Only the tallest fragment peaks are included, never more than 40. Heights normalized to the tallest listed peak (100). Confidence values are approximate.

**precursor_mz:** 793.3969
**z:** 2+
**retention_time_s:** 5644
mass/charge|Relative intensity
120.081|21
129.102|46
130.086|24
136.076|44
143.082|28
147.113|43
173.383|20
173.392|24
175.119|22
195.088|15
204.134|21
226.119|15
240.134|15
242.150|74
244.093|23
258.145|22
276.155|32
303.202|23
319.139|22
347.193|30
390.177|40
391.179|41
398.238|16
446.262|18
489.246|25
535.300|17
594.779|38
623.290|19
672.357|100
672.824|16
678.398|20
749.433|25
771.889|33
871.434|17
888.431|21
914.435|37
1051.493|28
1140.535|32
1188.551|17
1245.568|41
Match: [+43.0058]-VVVGHYTDPEVAEK
Confidence in the match: 0.90
Alternative assignments: none found
Mods: carbamylation on the N-terminus; Precursor mass error: +0.5 ppm; Intensity explained: 65%; Bond coverage: 11 of 13; Precursor neutral mass: 1584.779 Da; Residues whose order the peaks leave open: T7-D8, P9-E10
Annotated peaks: 147.113 [y1], 276.155 [y2], 347.193 [y3], 446.262 [y4], 672.357 [y6], 888.431 [y8], 1051.493 [y9], 1188.551 [y10], 594.779 [y10^2+], 1245.568 [y11], 623.290 [y11^2+], 672.824 [y12^2+], 143.082 [b1], 242.150 [b2], 398.238 [b4], 535.300 [b5], 914.435 [b8], 1140.535 [b10], 129.102 [y1-18], 130.086 [y1-17], 258.145 [y2-18], 195.088 [int(GH)], 136.076 [immonium Y]

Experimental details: Sample conditions: organism: human gut microbiota; material: fecal microbes (stool). Proteolytic enzyme: trypsin. Note that the data were acquired on Orbitrap Fusion with HCD fragmentation.